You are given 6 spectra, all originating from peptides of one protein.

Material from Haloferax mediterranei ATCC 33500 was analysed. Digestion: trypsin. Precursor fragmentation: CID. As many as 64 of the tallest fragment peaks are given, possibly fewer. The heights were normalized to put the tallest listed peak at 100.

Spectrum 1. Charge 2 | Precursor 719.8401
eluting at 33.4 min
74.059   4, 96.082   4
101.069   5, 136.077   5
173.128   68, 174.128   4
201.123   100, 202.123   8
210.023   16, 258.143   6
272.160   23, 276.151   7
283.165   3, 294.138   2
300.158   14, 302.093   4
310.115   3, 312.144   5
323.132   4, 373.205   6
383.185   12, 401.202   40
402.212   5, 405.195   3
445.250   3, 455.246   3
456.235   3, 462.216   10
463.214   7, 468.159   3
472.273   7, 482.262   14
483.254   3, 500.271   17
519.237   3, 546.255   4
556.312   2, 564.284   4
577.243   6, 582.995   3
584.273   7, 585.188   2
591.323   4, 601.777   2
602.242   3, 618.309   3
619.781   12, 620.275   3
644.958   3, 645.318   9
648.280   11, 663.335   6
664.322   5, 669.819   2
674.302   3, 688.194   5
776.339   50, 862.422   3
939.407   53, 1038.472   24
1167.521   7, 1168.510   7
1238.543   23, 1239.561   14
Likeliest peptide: TVAEVYGAADGEEK 99%
Explained peaks: 276.151 is y2, 405.195 is y3, 462.216 is y4, 577.243 is y5, 648.280 is y6, 776.339 is y8, 939.407 is y9, 1038.472 is y10, 1167.521 is y11, 584.273 is y11++, 1238.543 is y12, 619.781 is y12++, 201.123 is b2, 272.160 is b3, 401.202 is b4, 500.271 is b5, 663.335 is b6, 862.422 is b9, 258.143 is y2-H2O, 383.185 is b4-H2O, 482.262 is b5-H2O, 645.318 is b6-H2O, 173.128 is a2, 373.205 is a4, 472.273 is a5, 463.214 is int(AEVY), 74.059 is immonium T, 136.077 is immonium Y

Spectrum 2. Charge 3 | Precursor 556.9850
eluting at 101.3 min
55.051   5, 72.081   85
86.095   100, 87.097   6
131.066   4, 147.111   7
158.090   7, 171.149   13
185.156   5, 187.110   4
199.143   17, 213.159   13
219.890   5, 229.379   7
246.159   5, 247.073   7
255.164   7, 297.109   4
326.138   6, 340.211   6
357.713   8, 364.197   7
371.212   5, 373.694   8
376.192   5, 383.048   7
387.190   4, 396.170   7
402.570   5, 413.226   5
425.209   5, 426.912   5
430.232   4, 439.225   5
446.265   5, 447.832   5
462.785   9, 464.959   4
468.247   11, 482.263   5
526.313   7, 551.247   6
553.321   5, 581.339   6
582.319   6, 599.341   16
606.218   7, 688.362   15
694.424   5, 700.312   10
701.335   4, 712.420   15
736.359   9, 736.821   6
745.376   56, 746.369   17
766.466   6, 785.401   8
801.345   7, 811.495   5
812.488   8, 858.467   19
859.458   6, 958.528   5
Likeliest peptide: VSLADLIVLGGNAAVEK 99%
Explained peaks: 147.111 is y1, 446.265 is y4, 688.362 is y7, 745.376 is y8, 858.467 is y9, 187.110 is b2, 599.341 is b6, 712.420 is b7, 811.495 is b8, 364.197 is y8-H2O++, 468.247 is b5-H2O, 581.339 is b6-H2O, 694.424 is b7-H2O, 213.159 is int(IV), 387.190 is int(SLAD), 72.081 is immonium V, 86.095 is immonium L/I

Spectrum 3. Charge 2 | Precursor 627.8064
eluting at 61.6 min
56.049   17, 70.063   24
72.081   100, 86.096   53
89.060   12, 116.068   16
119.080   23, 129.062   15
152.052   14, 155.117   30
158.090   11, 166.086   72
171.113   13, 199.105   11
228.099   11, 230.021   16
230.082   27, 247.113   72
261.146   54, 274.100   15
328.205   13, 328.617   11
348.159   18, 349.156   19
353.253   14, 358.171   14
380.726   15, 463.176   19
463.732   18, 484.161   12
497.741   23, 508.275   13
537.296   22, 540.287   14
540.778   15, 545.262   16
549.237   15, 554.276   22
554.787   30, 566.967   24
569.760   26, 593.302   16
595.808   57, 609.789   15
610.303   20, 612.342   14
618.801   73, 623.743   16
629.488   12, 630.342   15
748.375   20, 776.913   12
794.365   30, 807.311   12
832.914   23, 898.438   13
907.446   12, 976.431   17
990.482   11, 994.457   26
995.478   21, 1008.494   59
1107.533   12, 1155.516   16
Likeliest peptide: VM(ox)TLDRFDLE 99%
Explained peaks: 261.146 is y2, 794.365 is y6, 907.446 is y7, 1008.494 is y8, 1155.516 is y9, 247.113 is b2, 348.159 is b3, 994.457 is b8, 497.741 is b8++, 1107.533 is b9, 554.276 is b9++, 990.482 is y8-H2O, 569.760 is y9-NH3++, 358.171 is b6-NH3++, 618.801 is parent-H2O++, 72.081 is immonium V, 86.096 is immonium L/I

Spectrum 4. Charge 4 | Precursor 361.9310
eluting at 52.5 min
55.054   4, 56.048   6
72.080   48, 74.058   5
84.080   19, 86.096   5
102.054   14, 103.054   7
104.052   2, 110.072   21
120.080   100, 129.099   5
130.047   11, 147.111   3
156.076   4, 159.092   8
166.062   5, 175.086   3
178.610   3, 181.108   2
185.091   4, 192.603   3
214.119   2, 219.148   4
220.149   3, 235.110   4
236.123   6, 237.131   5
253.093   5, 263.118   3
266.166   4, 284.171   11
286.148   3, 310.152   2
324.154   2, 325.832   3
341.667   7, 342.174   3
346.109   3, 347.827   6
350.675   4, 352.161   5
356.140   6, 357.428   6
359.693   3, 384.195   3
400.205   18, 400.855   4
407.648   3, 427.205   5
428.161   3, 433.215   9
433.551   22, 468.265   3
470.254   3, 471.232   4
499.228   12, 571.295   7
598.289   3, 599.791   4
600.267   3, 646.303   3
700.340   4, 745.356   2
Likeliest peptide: FVHDFVETWHK 99%
Explained peaks: 147.111 is y1, 284.171 is y2, 470.254 is y3, 571.295 is y4, 286.148 is y4++, 700.340 is y5, 350.675 is y5++, 400.205 is y6++, 599.791 is y9++, 433.215 is y10+++, 384.195 is b3, 192.603 is b3++, 499.228 is b4, 646.303 is b5, 745.356 is b6, 341.667 is y5-H2O++, 219.148 is a2, 471.232 is a4, 357.428 is parent-H2O++++, 237.131 is int(VH), 253.093 is int(HD), 352.161 is int(VHD), 72.080 is immonium V, 84.080 is immonium K-NH3, 102.054 is immonium E, 110.072 is immonium H, 120.080 is immonium F, 159.092 is immonium W

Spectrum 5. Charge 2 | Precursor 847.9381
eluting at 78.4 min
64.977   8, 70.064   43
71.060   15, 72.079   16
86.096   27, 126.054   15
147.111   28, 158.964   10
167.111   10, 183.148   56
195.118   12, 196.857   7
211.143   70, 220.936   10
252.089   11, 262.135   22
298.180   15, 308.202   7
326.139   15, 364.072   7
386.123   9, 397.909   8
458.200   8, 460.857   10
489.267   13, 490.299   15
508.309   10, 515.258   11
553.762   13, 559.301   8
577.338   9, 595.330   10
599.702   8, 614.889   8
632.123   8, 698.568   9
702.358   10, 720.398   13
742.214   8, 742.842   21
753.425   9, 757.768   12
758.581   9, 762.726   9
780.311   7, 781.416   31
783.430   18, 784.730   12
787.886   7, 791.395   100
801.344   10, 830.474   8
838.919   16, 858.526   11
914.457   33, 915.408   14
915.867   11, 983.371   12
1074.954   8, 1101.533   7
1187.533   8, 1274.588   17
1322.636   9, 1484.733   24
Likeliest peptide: LPPISSWPDNVNLDK 99%
Explained peaks: 147.111 is y1, 262.135 is y2, 489.267 is y4, 914.457 is y8, 1274.588 is y11, 1484.733 is y13, 791.395 is y14++, 211.143 is b2, 308.202 is b3, 508.309 is b5, 595.330 is b6, 781.416 is b7, 490.299 is b5-H2O, 577.338 is b6-H2O, 183.148 is a2, 753.425 is a7, 838.919 is parent-H2O++, 458.200 is int(SSWP), 70.064 is immonium P, 72.079 is immonium V, 86.096 is immonium L/I

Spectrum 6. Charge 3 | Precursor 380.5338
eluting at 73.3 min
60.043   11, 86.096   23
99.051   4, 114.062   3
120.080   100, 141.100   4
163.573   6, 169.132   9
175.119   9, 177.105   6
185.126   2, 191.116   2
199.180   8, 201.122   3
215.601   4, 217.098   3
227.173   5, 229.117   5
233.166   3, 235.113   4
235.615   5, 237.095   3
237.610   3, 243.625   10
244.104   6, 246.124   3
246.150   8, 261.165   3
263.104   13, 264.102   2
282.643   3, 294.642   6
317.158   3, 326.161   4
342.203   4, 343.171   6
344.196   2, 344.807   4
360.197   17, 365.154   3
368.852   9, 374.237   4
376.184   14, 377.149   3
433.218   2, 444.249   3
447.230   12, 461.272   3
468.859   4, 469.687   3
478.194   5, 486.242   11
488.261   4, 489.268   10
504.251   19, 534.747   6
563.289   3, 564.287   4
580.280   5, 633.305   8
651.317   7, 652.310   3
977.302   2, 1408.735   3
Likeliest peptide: FDLIFGSNAR 99%
Explained peaks: 175.119 is y1, 360.197 is y3, 447.230 is y4, 504.251 is y5, 651.317 is y6, 326.161 is y6++, 263.104 is b2, 376.184 is b3, 489.268 is b4, 343.171 is y3-NH3, 486.242 is y5-H2O, 243.625 is y5-H2O++, 633.305 is y6-H2O, 317.158 is y6-H2O++, 461.272 is a4, 199.180 is int(LI-CO), 201.122 is int(DL-CO), 227.173 is int(LI), 229.117 is int(DL), 342.203 is int(DLI), 60.043 is immonium S, 86.096 is immonium L/I, 120.080 is immonium F

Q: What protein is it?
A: Catalase-peroxidase (perA, I3R5Q4).

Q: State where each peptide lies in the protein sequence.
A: LPPISSWPDNVNLDK (99-113), VSLADLIVLGGNAAVEK (511-527), FDLIFGSNAR (668-677), TVAEVYGAADGEEK (680-693), FVHDFVETWHK (694-704), VMTLDRFDLE (705-714).

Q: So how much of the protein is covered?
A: covered=77; length=714 residues; coverage=11%